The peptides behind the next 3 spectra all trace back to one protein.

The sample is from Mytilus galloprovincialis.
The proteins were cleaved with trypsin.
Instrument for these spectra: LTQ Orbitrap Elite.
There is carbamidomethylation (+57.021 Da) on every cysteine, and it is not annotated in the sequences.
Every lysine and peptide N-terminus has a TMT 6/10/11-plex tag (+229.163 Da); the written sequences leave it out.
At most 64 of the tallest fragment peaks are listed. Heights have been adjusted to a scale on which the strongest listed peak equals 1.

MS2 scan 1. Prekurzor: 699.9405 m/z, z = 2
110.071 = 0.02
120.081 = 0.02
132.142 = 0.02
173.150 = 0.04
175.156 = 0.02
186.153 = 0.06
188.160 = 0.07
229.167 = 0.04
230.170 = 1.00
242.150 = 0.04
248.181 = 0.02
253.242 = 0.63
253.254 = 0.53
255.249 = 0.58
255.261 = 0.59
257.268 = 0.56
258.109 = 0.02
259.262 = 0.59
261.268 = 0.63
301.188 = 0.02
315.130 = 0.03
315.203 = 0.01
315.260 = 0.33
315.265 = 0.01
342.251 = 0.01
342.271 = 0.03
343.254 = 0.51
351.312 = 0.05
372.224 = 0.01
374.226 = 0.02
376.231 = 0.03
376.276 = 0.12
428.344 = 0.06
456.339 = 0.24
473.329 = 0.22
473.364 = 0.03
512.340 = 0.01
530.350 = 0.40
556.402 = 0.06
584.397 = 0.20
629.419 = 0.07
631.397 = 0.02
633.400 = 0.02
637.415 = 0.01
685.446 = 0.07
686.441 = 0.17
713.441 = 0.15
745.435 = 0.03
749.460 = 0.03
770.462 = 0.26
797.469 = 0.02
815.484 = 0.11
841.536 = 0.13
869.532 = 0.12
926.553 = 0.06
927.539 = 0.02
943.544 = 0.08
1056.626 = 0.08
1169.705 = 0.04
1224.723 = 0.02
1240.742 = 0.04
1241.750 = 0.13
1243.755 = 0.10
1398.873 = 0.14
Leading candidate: LLQEGVGPK, probability 99%
Peak annotations:
* 230.170 = tag ion
* 315.130 = int. QEG
* 315.260 = a1
* 343.254 = b1
* 376.276 = y1
* 428.344 = a2
* 456.339 = b2
* 473.329 = y2
* 512.340 = y3-H2O
* 530.350 = y3
* 556.402 = a3
* 584.397 = b3
* 629.419 = y4
* 685.446 = a4
* 686.441 = y5
* 713.441 = b4
* 770.462 = b5
* 797.469 = y6-H2O
* 815.484 = y6
* 841.536 = a6
* 869.532 = b6
* 926.553 = b7
* 943.544 = y7
* 1056.626 = y8
* 1398.873 = precursor

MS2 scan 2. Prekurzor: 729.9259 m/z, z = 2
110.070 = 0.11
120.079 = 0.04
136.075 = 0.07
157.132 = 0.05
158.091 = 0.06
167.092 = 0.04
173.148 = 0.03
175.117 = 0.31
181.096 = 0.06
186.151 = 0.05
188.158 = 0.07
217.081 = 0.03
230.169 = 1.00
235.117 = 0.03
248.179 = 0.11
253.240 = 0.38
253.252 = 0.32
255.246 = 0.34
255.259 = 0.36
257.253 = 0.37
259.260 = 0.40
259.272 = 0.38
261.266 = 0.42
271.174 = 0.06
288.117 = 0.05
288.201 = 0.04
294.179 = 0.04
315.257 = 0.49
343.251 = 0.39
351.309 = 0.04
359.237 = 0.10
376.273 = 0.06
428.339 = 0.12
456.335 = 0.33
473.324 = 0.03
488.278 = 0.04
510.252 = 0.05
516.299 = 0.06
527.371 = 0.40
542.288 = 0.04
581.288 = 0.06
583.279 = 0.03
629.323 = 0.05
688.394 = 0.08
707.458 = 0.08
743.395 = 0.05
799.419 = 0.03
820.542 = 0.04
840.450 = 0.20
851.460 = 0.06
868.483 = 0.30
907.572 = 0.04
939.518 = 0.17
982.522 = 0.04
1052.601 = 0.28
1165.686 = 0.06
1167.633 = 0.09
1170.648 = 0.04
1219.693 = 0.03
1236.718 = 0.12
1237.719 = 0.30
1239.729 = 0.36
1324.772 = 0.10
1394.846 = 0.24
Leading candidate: ILAPM[Oxidation]LSEAIR, probability 99%
Peak annotations:
* 158.091 = y1-NH3
* 175.117 = y1
* 230.169 = tag ion
* 271.174 = y2-NH3
* 288.117 = int. SEA
* 288.201 = y2
* 315.257 = a1
* 343.251 = b1
* 359.237 = y3
* 428.339 = a2
* 456.335 = b2
* 488.278 = y4
* 527.371 = b3
* 688.394 = y6
* 707.458 = b5-CH4SO
* 820.542 = b6-CH4SO
* 868.483 = y8-CH4SO
* 907.572 = b7-CH4SO
* 939.518 = y9-CH4SO
* 1052.601 = y10-CH4SO

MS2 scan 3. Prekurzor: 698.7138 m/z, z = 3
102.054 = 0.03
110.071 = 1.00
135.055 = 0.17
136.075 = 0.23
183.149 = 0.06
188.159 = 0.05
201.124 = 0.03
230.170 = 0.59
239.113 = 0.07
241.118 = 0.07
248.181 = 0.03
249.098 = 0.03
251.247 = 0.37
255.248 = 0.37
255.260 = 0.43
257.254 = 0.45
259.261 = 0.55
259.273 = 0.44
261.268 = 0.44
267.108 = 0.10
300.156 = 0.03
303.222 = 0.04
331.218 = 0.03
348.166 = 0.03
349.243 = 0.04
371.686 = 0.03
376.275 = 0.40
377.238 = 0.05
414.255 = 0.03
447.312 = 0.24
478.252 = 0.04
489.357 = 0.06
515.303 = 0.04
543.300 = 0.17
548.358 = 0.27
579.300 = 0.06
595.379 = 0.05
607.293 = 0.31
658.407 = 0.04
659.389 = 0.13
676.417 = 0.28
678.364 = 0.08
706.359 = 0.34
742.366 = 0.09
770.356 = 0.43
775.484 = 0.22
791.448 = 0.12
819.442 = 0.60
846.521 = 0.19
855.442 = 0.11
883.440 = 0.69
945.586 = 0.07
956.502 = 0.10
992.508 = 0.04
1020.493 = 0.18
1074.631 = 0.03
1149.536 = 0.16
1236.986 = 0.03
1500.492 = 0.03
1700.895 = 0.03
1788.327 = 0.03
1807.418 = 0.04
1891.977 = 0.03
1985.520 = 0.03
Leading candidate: TM[Oxidation]EYLHEVAVQTAK, probability 99%
Peak annotations:
* 102.054 = imm. E
* 110.071 = imm. H
* 136.075 = imm. Y
* 230.170 = tag ion
* 239.113 = int. HE-CO
* 249.098 = int. HE-H2O
* 267.108 = int. HE
* 300.156 = int. EVA
* 303.222 = a1
* 331.218 = b1
* 376.275 = y1
* 414.255 = b2-CH4SO
* 447.312 = y2
* 478.252 = b2
* 548.358 = y3
* 579.300 = a3
* 607.293 = b3
* 658.407 = y4-H2O
* 659.389 = y4-NH3
* 676.417 = y4
* 706.359 = b4-CH4SO
* 742.366 = a4
* 770.356 = b4
* 775.484 = y5
* 819.442 = b5-CH4SO
* 846.521 = y6
* 855.442 = a5
* 883.440 = b5
* 945.586 = y7
* 956.502 = b6-CH4SO
* 992.508 = a6
* 1020.493 = b6
* 1074.631 = y8
* 1149.536 = b7

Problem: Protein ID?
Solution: Trifunctional enzyme subunit alpha, mitochondrial (MGAL_10B033388, A0A8B6CMG1).

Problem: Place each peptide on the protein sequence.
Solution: TMEYLHEVAVQTAK (235-248), ILAPMLSEAIR (551-561), LLQEGVGPK (562-570).

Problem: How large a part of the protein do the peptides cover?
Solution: Coverage: 34 of 764 residues, 4%.